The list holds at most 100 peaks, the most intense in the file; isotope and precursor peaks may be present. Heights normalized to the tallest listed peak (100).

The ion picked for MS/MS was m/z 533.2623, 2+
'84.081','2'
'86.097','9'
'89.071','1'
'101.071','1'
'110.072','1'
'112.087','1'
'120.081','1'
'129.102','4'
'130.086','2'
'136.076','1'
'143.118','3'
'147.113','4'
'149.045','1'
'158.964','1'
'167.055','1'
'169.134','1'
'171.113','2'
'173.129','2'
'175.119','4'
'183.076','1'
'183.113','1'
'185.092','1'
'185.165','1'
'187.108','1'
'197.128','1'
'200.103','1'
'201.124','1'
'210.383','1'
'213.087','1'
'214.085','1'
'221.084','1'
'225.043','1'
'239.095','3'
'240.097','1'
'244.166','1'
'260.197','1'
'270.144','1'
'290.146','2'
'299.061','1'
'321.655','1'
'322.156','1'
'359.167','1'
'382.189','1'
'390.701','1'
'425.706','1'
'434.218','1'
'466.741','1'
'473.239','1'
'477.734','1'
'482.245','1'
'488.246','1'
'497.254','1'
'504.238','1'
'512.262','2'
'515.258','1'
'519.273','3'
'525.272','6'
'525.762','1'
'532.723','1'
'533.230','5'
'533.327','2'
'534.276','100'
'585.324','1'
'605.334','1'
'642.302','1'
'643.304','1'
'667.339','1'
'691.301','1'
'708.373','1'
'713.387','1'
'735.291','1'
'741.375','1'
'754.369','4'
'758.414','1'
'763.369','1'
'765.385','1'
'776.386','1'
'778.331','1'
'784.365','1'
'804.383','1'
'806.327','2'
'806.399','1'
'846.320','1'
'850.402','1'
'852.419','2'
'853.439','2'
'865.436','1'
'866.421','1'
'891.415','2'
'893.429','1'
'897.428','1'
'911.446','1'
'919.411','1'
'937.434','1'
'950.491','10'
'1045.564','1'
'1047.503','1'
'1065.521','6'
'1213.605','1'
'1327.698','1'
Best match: DPVSNEAAIK and a sodium ion in place of a proton (+21.982 Da), position not fixed by the fragments
Probability: 0.90
From protein: NADH-quinone oxidoreductase subunit N (nuoN, A0A060HFK6); Residues: 156-165; Protein's organism: Nitrososphaera viennensis; Precursor neutral mass: 1064.510 Da
Peak annotations:
147.113 y1
260.197 y2
667.339 y6
754.369 y7
853.439 y8
950.491 y9
213.087 b2
735.291 b7
806.327 b8
919.411 b9
129.102 y1-H2O
130.086 y1-NH3
466.741 y9-H2O++
185.092 a2
778.331 a8
891.415 a9
1065.521 parent
84.081 immonium K-NH3
86.097 immonium L/I

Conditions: The sample analysed here came from Nitrososphaera viennensis EN76. Experimental condition: strain: EN76; material: membrane fraction; medium: freshwater medium with ammonium chloride and pyruvate; setting: continuous bioreactor culture; extract: n-dodecyl-beta-D-maltoside solubilised membrane proteins, gel bands. Proteins were cut into peptides with trypsin. Spectrometer: Q Exactive HF. Fragment m/z values are singly charged equivalents where a charge could be assigned, and as recorded otherwise.